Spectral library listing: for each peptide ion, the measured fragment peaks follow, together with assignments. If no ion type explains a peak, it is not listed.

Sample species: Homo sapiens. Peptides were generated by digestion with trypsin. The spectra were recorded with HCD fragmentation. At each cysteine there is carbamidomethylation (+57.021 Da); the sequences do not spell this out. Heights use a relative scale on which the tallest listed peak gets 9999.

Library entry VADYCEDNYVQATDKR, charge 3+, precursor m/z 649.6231
101.07 | 638 (imm Q) / 102.06 | 864 (imm E) / 133.04 | 2131 (imm C(cam)) / 136.08 | 7699 (imm Y) / 143.12 | 5302 (a2) / 158.09 | 395 (y1-NH3) /
171.11 | 3034 (b2) / 175.12 | 4213 (y1) / 230.08 | 554 (internal DN) / 250.12 | 394 (internal NY-CO) / 251.10 | 3220 (internal DY-CO) / 258.14 | 908 (a3) /
262.09 | 656 (internal CE-CO) / 278.11 | 395 (internal NY) / 279.10 | 556 (internal DY) / 286.14 | 2178 (b3) / 290.08 | 1212 (internal CE) / 303.21 | 9999 (y2) /
324.10 | 580 (internal YC) / 341.11 | 446 (internal EDN-H2O) / 359.12 | 423 (internal EDN) / 393.14 | 416 (internal DNY) / 405.11 | 1418 (internal CED) / 418.24 | 641 (y3) /
439.13 | 658 (internal DYC) / 519.15 | 685 (internal CEDN) / 519.29 | 1222 (y4) / 568.17 | 497 (internal DYCE) / 590.33 | 3254 (y5) / 700.37 | 1022 (y6-H2O) /
701.36 | 1819 (y6-NH3) / 718.38 | 4689 (y6) / 749.83 | 463 (y12++) / 817.45 | 3969 (y7) / 980.52 | 1432 (y8) / 1094.56 | 1257 (y9) /
1209.59 | 1033 (y10) / 1338.62 | 558 (y11)
P(correct): 99%

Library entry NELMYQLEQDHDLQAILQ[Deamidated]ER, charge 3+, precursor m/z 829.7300
101.07 | 2073 (imm Q) / 102.06 | 3080 (imm E) / 110.07 | 1820 (imm H) / 136.08 | 4377 (imm Y) / 175.12 | 3936 (y1) / 216.10 | 5900 (a2) /
226.08 | 3327 (b2-H2O) / 244.09 | 9999 (b2) / 304.16 | 3951 (y2) / 357.18 | 7653 (b3) / 374.17 | 2767 (internal ELM) / 427.26 | 1603 (internal AILQ[Deamidated]) /
546.29 | 2408 (y4) / 730.41 | 2718 (y6) / 858.47 | 2020 (y7) / 971.56 | 3006 (y8) / 1086.58 | 2070 (y9) / 1223.64 | 2254 (y10)
P(correct): 99%

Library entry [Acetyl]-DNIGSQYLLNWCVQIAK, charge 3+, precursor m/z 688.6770
147.11 | 2949 (y1) / 159.09 | 3596 (imm W) / 200.14 | 685 (y2-H2O) / 201.12 | 724 (y2-NH3) / 216.10 | 588 (internal SQ) / 218.15 | 1813 (y2) /
228.13 | 1276 (internal NI) / 254.08 | 771 (b2-H2O) / 255.06 | 1456 (b2-NH3) / 258.14 | 1182 (internal IGS) / 272.09 | 9999 (b2) / 301.13 | 843 (internal NW) /
331.23 | 1044 (y3) / 385.17 | 1606 (b3) / 442.19 | 1172 (b4) / 459.29 | 1570 (y4) / 558.36 | 1304 (y5) / 718.39 | 4497 (y6) /
802.33 | 861 (b7-H2O) / 820.35 | 6313 (b7) / 904.47 | 4130 (y7) / 1018.51 | 7387 (y8) / 1131.60 | 3093 (y9)
P(correct): 99%

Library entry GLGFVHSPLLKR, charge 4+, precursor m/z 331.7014
110.07 | 3210 (imm H) / 120.08 | 5107 (imm F) / 143.12 | 9999 (a2) / 171.11 | 1008 (b2) / 175.12 | 2898 (y1) / 177.10 | 7240 (internal GF-CO) /
205.10 | 2468 (internal GF) / 208.65 | 242 (y3++) / 225.10 | 2805 (internal HS) / 237.13 | 3303 (internal VH) / 284.18 | 1206 (y7+++) / 303.21 | 2302 (y2) /
313.72 | 762 (y5++) / 317.20 | 951 (y8+++) / 324.16 | 1009 (internal VHS) / 357.24 | 1594 (y6++) / 366.22 | 477 (y9+++) / 385.23 | 2492 (y10+++) /
416.30 | 3405 (y3) / 416.76 | 3391 (y7-H2O++) / 417.26 | 1440 (y7-NH3++) / 425.76 | 4602 (y7++) / 466.29 | 1172 (y8-H2O++) / 475.30 | 2307 (y8++) /
529.38 | 807 (y4) / 577.34 | 248 (y10++) / 626.43 | 5307 (y5) / 713.46 | 4741 (y6)
P(correct): 99%